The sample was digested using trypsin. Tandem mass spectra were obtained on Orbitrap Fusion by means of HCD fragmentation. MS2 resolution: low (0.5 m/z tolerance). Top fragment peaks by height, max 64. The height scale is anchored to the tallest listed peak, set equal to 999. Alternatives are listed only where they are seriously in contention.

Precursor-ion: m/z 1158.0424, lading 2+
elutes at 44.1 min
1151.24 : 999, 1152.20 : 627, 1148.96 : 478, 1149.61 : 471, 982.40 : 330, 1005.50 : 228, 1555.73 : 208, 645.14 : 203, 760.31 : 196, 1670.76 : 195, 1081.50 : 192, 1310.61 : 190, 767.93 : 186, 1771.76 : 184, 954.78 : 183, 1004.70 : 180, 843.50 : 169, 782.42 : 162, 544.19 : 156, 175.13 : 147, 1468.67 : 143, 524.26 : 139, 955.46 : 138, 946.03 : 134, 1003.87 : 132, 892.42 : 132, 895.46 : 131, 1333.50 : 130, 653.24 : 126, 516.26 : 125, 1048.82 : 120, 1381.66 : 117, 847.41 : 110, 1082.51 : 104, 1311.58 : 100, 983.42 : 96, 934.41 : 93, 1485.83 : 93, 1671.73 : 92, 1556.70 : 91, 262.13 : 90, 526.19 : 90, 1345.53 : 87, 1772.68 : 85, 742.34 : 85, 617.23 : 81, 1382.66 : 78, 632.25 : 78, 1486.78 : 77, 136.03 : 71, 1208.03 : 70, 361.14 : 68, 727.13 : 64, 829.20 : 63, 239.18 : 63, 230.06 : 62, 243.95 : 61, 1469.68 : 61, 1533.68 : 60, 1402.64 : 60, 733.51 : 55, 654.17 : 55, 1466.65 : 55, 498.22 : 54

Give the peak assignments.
{"y1": 175.13, "y2": 262.13, "y5": 653.24, "y6": 782.42, "y7": 895.46, "y8": 982.40, "y9": 1081.50, "y11": 1310.61, "y12": 1381.66, "y13": 1468.67, "y14": 1555.73, "y15": 1670.76, "y16": 1771.76, "b5": 544.19, "b6": 645.14, "b7": 760.31, "b8": 847.41, "b9": 934.41, "b13": 1333.50, "b15": 1533.68, "y2-H2O": 243.95, "y17-H2O^2+": 946.03, "b5-H2O": 526.19, "b7-H2O": 742.34, "b8-H2O": 829.20, "b14-H2O": 1402.64, "a5": 516.26, "a6": 617.23, "y18^2+ or b10": 1005.50, "precursor-H2O^2+": 1148.96, "imm. Y": 136.03, "y5 13C": 654.17, "y8 13C": 983.42, "y9 13C": 1082.51, "y11 13C": 1311.58, "y12 13C": 1382.66, "y13 13C": 1469.68, "y14 13C": 1556.70, "y15 13C": 1671.73, "y16 13C": 1772.68}

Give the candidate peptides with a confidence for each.
FASTHTDSSAQTVSLEDYISR - 0.99

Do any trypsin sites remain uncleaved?
No missed cleavages.

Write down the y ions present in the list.
y1, y2, y5, y6, y7, y8, y9, y11, y12, y13, y14, y15 and y16.

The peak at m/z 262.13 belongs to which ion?
The peak at m/z 262.13 is assigned to y2, which represents the last 2 residues (SR), charge 1+.

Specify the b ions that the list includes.
b5, b6, b7, b8, b9, b13 and b15.